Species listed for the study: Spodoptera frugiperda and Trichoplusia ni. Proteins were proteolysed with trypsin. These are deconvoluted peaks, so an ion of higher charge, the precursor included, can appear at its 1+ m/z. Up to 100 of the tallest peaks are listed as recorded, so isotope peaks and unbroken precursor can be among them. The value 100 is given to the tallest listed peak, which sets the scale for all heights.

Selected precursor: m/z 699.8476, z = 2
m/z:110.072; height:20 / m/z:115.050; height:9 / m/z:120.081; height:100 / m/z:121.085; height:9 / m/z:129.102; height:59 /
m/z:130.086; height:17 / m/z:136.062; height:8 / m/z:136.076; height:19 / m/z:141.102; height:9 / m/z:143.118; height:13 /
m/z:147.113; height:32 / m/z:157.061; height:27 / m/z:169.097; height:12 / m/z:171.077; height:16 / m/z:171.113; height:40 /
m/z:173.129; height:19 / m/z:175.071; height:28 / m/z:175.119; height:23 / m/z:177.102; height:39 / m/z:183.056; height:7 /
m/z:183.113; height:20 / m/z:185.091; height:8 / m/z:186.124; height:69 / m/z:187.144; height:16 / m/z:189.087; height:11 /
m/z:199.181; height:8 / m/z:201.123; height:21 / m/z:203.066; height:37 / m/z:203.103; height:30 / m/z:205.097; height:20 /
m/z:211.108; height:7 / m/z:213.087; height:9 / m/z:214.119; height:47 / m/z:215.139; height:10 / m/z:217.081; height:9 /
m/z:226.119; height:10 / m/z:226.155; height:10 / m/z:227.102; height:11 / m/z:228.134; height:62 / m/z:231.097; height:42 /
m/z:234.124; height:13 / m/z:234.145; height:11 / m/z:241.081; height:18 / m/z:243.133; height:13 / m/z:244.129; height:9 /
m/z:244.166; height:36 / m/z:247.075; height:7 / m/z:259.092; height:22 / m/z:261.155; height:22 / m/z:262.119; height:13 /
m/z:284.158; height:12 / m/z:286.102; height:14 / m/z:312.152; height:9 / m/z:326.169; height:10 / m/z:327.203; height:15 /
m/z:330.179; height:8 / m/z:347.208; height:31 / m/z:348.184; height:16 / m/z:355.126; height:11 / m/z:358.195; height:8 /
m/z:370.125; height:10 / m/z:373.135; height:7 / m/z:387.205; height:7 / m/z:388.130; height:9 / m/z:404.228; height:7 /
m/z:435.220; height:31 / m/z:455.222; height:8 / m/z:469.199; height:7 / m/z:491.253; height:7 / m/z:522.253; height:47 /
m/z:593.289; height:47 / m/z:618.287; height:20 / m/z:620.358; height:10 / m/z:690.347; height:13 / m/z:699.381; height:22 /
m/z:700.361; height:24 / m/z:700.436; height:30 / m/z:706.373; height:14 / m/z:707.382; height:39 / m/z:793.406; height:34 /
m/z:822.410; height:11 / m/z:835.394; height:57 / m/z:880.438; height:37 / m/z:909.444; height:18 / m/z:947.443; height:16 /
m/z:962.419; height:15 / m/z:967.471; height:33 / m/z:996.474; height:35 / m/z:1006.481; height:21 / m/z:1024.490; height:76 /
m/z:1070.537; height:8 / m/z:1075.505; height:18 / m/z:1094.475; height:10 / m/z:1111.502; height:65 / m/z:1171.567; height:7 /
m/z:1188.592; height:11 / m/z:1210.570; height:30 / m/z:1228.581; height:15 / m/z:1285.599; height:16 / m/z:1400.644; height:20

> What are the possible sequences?
LGGFGSSSLASSSNK
Certainty: secure, 99%

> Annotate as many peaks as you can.
120.081 = imm(F), 1024.490 = y11, 228.134 = b3, 129.102 = y1-H2O, 593.289 = y6, 522.253 = y5, 171.113 = b2, 880.438 = y9, 793.406 = y8, 967.471 = y10, 147.113 = y1, 435.220 = y4, 1210.570 = y13-H2O, 261.155 = y2, 1006.481 = y11-H2O, 130.086 = y1-NH3, 1285.599 = y14, 348.184 = y3, 1228.581 = y13, 706.373 = y7, 262.119 = int GGF, 143.118 = a2, 121.085 = imm(F) iso1, 244.129 = y2-NH3, 330.179 = y3-H2O, 1171.567 = y12

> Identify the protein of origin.
Ran-binding protein 3 (LOC118261883, A0A9R0CTH2, Spodoptera frugiperda), residues 30 to 44; number of other genes with the same peptide: 1.

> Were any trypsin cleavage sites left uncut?
Zero.

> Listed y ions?
y1, y2, y3, y4, y5, y6, y7, y8, y9, y10, y11, y12, y13 and y14.